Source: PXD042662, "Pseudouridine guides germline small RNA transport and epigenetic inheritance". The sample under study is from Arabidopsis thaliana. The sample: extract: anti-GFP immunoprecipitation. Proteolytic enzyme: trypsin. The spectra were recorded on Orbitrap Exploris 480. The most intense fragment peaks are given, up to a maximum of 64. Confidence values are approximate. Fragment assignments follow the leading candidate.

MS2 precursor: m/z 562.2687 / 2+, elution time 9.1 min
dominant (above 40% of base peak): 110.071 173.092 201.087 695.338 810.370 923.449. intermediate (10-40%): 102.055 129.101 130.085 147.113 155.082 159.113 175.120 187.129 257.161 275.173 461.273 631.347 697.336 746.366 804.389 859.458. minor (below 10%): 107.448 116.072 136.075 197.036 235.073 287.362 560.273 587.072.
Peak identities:
147.11,y1 +K
275.17,y2 +Q
461.27,y4 +SV
695.34,y6 +SM(+15.99)
810.37,y7 +D
923.45,y8 +L
201.09,b2 +AE
129.10,y1-H2O
130.09,y1-NH3
257.16,y2-H2O
631.35,y6-CH4SO
746.37,y7-CH4SO
859.46,y8-CH4SO
173.09,a2
235.07,int. SM(+15.99)
102.06,imm(E)
Likeliest peptide: AELDSM(+15.99)SVQK
Match confidence: confident, 99%
Not ruled out: none in contention
Mods: oxidation on M6 | Molecular formula: C45H78N12O19S | Precursor error: +0.1 ppm | Bond coverage: 6 of 9 | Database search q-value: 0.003